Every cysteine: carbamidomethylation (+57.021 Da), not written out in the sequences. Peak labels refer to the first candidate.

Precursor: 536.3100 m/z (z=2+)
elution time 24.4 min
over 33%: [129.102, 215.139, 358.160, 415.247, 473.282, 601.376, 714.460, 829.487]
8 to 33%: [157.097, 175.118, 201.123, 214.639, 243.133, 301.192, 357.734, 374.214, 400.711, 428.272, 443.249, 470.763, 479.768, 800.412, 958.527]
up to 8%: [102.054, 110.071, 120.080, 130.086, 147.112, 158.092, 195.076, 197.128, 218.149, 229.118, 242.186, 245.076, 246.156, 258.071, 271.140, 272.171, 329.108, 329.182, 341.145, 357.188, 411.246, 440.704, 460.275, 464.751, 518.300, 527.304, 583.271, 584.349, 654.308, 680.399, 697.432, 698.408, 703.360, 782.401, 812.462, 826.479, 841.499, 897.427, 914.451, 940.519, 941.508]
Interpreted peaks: y1 +R at 175.12; y2 +A at 246.16; y3 +Q at 374.21; y4 +V at 473.28; y5 +K at 601.38; y5(2+) at 301.19; y6 +L at 714.46; y6(2+) at 357.73; y7 +D at 829.49; y7(2+) at 415.25; y8 +E at 958.53; y8(2+) at 479.77; b2 +LE at 243.13; b3 +D at 358.16; b6 +LKV at 698.41; y1-NH3 at 158.09; y3-NH3 at 357.19; y5-NH3 at 584.35; y6-NH3 at 697.43; y7-NH3 at 812.46; y8-H2O at 940.52; y8-NH3 at 941.51; y8-H2O(2+) at 470.76; b6-H2O at 680.40; a2 at 215.14; prec-H2O(2+) at 527.30; internal DL-CO at 201.12; internal DL at 229.12; internal LK at 242.19; internal ED at 245.08; immonium E at 102.05
Peptide candidates:
  LEDLKVQAR, probability 99%
Mods: none | Monoisotopic mass: 1070.6084 Da | Mass error: -2.8 ppm | Specificity: one end was not made by the enzyme

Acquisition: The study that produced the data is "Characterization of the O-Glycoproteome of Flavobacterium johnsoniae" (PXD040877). The sample is from Flavobacterium johnsoniae UW101. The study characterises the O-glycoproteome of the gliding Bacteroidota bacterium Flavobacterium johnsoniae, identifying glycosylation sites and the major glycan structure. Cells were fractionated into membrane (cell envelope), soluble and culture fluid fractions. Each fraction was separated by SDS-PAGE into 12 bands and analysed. Cells fractionated into membrane, soluble and culture fluid; SDS-PAGE, 12 gel bands excised, in-gel trypsin digestion; label-free LC-MS/MS on Orbitrap Fusion Lumos. Recorded for this sample: strain: UW101; extract: SDS-PAGE gel bands, trypsin digest. The proteins underwent trypsin digestion. Which instrument? Orbitrap Fusion Lumos.